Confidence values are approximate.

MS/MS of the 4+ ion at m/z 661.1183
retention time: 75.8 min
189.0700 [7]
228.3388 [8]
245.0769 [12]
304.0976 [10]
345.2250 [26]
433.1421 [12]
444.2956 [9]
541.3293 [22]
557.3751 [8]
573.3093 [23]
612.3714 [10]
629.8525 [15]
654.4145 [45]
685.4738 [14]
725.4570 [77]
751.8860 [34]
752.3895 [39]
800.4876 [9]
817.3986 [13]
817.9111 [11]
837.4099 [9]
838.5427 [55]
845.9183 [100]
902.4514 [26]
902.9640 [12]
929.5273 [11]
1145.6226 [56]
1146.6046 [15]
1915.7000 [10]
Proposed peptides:
1. ALKDIIAILGMDELSEEDKLVVAR - 99%
Mods: none; Theoretical neutral mass: 2640.4408 Da; Mass error: +1.2 ppm; Matched intensity: 89%; Bonds covered: 15 of 23; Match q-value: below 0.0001; Source protein: ATP synthase subunit beta (atpD, Q9A2V9); Species: Caulobacter vibrioides; Residues the ladder does not order: A1-I5, D12-E13, S15-E16, V22-R24
Peak identities: 189.0700 (int. GM); 245.0769 (int. DE); 304.0976 (int. GMD); 345.2250 (y3); 444.2956 (y4); 541.3293 (b5); 557.3751 (y5); 573.3093 (y10^2); 629.8525 (y11^2); 654.4145 (b6); 685.4738 (y6); 725.4570 (b7); 751.8860 (y13^2); 752.3895 (y13^2 iso1); 800.4876 (y7); 817.3986 (y14^2); 837.4099 (y15-NH3^2); 838.5427 (b8); 845.9183 (y15^2); 902.4514 (y16^2); 929.5273 (y8); 1145.6226 (y10)

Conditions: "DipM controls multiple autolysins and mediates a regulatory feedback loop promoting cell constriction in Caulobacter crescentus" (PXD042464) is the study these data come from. The sample comes from Caulobacter vibrioides. Experimental condition: strain: NA1000 derivative; material: cells; extract: anti-FLAG co-immunoprecipitation after formaldehyde crosslinking. Enzyme used for proteolysis: trypsin. MS instrument: Q Exactive Plus | fragmentation: HCD.